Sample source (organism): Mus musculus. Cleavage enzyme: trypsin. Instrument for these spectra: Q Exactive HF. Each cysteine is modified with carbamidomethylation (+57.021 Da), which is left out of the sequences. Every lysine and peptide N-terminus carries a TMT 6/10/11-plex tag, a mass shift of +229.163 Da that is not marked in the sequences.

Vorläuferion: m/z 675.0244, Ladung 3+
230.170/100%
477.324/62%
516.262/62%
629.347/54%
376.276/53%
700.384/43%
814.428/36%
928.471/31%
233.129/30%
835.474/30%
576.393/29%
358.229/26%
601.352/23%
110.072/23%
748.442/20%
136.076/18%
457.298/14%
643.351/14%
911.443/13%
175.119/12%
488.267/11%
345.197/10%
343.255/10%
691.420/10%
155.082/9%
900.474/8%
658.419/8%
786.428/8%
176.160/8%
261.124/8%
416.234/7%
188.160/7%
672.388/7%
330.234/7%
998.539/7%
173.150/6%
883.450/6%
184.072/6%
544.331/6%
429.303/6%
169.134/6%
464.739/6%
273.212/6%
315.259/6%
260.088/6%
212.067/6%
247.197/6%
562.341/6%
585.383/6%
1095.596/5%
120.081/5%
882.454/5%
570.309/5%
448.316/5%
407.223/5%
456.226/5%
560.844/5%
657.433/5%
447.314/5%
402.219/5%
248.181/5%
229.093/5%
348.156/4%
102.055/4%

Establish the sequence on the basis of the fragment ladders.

The precursor ion at m/z 675.0244 carries charge 3+, so its neutral mass is 2022.051 Da.

The y series is read from the C-terminus and starts from water plus a proton (19.018):
y1 376.276: +357.258 = K(+229.16)
y2 477.324: +101.048 = T
y3 576.393: +99.069 = V
y4 691.420: +115.027 = D
y5 748.442: +57.022 = G
y6 835.474: +87.032 = S
y7 998.539: +163.065 = Y
y8 1095.596: +97.057 = P
Last y -> MH+ (whole peptide): 927.46 = a gap, not read here

The b ladder begins at 1.007 (a proton) and is read from the N-terminus:
b1 345.197: +344.190 = D with the terminal +229.16
b2 402.219: +57.022 = G
b3 516.262: +114.043 = N
b4 629.347: +113.085 = L/I
b5 700.384: +71.037 = A
b6 814.428: +114.044 = N
b7 928.471: +114.043 = N

The matching sequence is DGNLANNPYSGDVTK, which has a calculated mass of 2022.042 Da. The steps do not tell L from I, so the letters chosen there are not shown by the ladders.

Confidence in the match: firm, 99%
Explained peaks: intact tag = 230.17; y2 = 477.32; b3 = 516.26; b4 = 629.35; y1 = 376.28; b5 = 700.38; b6 = 814.43; b7 = 928.47; int(PY-28) = 233.13; y6 = 835.47; y3 = 576.39; a4 = 601.35; y5 = 748.44; imm(Y) = 136.08; b7-17 = 911.44; a3 = 488.27; b1 = 345.20; y4 = 691.42; a7 = 900.47; a6 = 786.43; int(PY) = 261.12; a5 = 672.39; y7 = 998.54; int(SGD) = 260.09; y8 = 1095.60; b2 = 402.22; int(NN) = 229.09; int(PYS) = 348.16